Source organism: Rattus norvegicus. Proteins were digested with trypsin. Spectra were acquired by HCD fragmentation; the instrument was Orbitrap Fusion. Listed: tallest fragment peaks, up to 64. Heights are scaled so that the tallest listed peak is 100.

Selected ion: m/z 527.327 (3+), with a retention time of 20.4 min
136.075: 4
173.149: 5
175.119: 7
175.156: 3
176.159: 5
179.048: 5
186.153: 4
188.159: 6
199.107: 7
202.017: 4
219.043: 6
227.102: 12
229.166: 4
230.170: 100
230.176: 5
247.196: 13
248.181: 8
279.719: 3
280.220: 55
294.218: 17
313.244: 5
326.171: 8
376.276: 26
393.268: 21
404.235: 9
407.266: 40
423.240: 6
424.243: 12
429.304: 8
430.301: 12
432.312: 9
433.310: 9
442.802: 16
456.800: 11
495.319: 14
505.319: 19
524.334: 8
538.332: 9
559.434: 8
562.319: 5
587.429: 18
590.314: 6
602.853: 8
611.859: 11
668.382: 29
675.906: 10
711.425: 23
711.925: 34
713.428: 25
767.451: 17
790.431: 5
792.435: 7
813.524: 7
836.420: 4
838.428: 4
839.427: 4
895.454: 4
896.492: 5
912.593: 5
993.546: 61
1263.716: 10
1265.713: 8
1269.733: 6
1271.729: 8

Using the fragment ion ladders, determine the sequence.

Given a precursor m/z of 527.327 and a charge of 3+, the neutral mass equals 1578.959 Da.

From the C-terminus, the y series, with water plus one proton (19.018) as its origin:
y1 376.276: +357.258 = K(+229.16)
y2 505.319: +129.043 = E
y3 668.382: +163.063 = Y
y4 767.451: +99.069 = V
y5 896.492: +129.041 = E
y6 993.546: +97.054 = P
MH+ exceeds the last y ion by 586.42, corresponding to K(+229.16) with the terminal +229.16

b ions in order from the N-terminus, measured from a proton (1.007):
b1 587.429: +586.422 = K(+229.16) with the terminal +229.16
b3 813.524: +226.095 = a mass that would fit E + P
b4 912.593: +99.069 = V
From the final b ion to the full peptide (MH+, water subtracted): 649.36 = a gap of unknown composition

(tmt)-K(tmt)PEVYEK(tmt) is the matched peptide, and its calculated mass is 1578.959 Da.

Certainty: 99%
Ions assigned: 376.276 y(1); 505.319 y(2); 668.382 y(3); 767.451 y(4); 896.492 y(5); 993.546 y(6); 587.429 b(1); 294.218 b(1) 2+; 813.524 b(3); 407.266 b(3) 2+; 912.593 b(4); 456.800 b(4) 2+; 538.332 b(5) 2+; 602.853 b(6) 2+; 559.434 a(1); 326.171 int. PEV; 136.075 immonium Y; 230.170 intact tag